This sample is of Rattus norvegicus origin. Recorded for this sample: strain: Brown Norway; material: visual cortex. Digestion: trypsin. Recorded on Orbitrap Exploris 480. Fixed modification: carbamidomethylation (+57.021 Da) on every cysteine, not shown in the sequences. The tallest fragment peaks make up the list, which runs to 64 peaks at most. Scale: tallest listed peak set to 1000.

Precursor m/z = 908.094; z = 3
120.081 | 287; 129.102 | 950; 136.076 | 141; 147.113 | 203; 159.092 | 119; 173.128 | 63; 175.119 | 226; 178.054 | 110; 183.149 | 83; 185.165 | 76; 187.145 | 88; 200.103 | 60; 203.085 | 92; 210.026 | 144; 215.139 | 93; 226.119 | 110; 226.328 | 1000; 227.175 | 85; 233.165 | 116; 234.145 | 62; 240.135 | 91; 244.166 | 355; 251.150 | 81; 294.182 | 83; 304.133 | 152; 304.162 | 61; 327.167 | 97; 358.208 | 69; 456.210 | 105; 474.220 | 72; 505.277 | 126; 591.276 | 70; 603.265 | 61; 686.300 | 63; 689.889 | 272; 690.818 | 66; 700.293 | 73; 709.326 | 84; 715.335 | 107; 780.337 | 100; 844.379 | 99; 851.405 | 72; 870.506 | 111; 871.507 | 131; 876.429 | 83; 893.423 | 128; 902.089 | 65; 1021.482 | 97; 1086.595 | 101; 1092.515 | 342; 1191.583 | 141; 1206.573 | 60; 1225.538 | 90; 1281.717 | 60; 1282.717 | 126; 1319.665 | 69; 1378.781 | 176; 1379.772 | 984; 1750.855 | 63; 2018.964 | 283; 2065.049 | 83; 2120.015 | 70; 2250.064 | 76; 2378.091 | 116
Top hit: ESKEETPGTEWEKVAQLCDFNPK (99%)
Modified residues: only the fixed ones | Elemental formula: C118H180N30O42S | Calculated mass: 2721.2592 Da | Share of listed intensity explained: 40% | Source protein: Clathrin light chain B (Cltb, P08082) | Position in protein: 182-204
Peak assignments: {"imm F": 120.081, "y1-18": 129.102, "y1": 147.113, "imm W": 159.092, "y2": 244.166, "b3-18": 327.167, "y3": 358.208, "b4-18": 456.210, "b4": 474.220, "y4": 505.277, "b5": 603.265, "b6-18": 686.300, "internal PGTEWE": 700.293, "y6": 780.337, "b15^2": 851.405, "y7": 893.423, "precursor-18^3": 902.089, "y8": 1021.482, "y9": 1092.515, "y10": 1191.583, "y17": 2018.964, "y18": 2120.015, "y20": 2378.091}